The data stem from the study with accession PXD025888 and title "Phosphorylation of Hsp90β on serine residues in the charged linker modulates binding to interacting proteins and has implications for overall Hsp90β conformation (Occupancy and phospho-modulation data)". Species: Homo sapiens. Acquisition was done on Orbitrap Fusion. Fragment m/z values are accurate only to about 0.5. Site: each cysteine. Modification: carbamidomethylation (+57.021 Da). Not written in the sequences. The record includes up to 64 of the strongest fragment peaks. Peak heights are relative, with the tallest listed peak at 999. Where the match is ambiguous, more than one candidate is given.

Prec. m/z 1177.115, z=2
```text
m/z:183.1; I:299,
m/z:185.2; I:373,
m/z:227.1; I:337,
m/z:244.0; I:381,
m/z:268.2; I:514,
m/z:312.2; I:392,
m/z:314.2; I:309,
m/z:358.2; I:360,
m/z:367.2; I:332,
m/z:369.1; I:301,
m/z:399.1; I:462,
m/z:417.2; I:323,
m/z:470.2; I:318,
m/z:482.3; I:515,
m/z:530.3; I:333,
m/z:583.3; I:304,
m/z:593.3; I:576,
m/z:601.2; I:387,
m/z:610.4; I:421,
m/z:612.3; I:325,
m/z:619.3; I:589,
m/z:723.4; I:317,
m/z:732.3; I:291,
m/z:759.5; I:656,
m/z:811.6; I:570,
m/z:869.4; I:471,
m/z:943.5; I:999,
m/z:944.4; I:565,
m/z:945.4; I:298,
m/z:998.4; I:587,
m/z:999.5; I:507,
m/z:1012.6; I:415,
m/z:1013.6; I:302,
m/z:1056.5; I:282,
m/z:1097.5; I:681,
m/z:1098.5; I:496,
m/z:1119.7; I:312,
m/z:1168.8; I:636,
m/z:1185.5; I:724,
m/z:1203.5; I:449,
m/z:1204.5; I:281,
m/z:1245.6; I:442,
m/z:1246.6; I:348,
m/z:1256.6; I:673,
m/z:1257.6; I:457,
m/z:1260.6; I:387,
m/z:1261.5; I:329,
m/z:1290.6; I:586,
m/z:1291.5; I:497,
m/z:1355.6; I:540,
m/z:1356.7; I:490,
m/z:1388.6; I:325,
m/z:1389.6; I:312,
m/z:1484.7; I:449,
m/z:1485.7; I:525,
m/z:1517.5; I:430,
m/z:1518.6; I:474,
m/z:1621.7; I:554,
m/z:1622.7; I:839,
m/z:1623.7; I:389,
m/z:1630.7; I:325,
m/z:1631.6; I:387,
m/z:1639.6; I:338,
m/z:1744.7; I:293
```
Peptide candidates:
1. DTLSMAIHEVYQELIQDVLK[+8.0142] - very strong, 99%
Modifications: a heavy SILAC label on K20; Molecular formula: C98[13C]6H169N23[15N]2O34S; Explained intensity: 48%; Cleavages seen: 16 of 19; Stretches of unproven order: T2-L3, M5-A6, L19-K20
Fragment matches:
y2: 268.2
b3-H2O: 312.2
y3: 367.2
b4: 417.2
y4: 482.3
b6-H2O: 601.2
y5: 610.4
b6: 619.3
y6: 723.4
b7: 732.3
y13(2+): 811.6
b8: 869.4
b9: 998.4
y17(2+): 1012.6
b10: 1097.5
b10 isotope: 1098.5
y19(2+): 1119.7
y10: 1256.6
y10 isotope: 1257.6
b11: 1260.6
b11 isotope: 1261.5
y11: 1355.6
y11 isotope: 1356.7
b12: 1388.6
b12 isotope: 1389.6
y12: 1484.7
b13: 1517.5
b13 isotope: 1518.6
y13: 1621.7
b14: 1630.7
b14 isotope: 1631.6